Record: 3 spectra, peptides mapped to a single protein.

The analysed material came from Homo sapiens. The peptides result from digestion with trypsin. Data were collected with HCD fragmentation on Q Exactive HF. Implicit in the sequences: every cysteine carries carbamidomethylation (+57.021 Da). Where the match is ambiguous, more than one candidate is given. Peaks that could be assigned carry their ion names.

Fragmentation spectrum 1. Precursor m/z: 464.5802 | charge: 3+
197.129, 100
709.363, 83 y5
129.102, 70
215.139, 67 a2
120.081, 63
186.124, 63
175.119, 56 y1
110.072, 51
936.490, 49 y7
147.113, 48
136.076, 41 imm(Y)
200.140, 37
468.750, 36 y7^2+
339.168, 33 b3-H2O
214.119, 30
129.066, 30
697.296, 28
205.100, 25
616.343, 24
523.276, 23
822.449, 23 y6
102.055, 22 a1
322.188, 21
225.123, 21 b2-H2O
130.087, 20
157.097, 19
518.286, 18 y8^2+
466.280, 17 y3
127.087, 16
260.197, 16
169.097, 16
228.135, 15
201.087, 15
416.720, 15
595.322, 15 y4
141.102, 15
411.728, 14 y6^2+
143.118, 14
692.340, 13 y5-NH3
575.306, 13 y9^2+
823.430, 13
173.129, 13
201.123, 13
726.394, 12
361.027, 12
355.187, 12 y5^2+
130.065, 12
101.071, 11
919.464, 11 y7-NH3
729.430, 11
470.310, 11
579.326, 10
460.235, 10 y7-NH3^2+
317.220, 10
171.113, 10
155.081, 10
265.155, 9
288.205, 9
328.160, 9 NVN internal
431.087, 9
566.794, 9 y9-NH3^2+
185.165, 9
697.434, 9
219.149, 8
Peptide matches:
  EINVNINEYKR [99%]

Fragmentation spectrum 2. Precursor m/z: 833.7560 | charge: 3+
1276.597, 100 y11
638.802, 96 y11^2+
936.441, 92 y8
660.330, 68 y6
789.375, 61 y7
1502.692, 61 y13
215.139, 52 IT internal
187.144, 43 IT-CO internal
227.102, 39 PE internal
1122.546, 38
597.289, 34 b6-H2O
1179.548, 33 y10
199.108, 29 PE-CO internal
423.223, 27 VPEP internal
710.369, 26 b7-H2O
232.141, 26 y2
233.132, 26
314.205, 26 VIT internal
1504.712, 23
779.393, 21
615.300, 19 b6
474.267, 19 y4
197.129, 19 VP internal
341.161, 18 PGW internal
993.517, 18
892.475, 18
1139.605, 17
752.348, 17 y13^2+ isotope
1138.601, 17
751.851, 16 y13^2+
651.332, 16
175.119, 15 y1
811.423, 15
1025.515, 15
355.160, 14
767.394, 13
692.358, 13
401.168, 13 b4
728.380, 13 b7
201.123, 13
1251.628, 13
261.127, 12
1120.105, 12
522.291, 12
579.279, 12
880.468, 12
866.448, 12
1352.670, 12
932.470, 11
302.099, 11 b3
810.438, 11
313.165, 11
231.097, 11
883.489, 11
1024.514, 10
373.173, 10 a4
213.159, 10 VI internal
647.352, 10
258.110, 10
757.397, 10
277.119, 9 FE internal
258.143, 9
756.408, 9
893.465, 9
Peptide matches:
  EGDVITIIGVPEPGWFEGELEGR [99%]

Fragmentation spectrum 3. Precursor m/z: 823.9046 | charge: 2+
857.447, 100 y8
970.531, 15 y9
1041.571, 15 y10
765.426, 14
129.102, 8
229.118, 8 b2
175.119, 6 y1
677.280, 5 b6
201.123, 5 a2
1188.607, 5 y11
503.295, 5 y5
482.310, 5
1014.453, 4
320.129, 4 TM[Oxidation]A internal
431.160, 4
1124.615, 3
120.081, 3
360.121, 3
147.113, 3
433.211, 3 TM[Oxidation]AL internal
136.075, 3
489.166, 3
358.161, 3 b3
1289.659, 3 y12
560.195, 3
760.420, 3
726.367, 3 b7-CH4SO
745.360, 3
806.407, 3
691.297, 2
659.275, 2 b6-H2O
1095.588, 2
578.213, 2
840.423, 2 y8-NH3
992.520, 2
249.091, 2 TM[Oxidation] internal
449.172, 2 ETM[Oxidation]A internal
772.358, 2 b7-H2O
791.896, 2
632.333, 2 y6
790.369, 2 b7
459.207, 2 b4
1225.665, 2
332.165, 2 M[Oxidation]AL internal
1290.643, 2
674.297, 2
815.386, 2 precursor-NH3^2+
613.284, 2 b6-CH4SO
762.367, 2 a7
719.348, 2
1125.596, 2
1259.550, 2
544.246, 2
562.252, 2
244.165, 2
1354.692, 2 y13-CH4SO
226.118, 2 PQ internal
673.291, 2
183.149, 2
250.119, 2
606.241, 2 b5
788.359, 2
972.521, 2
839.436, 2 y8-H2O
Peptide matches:
  VEETM[Oxidation]ALPQEGSLAR [99%]

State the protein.
Dynamin-binding protein (DNMBP, Q6XZF7).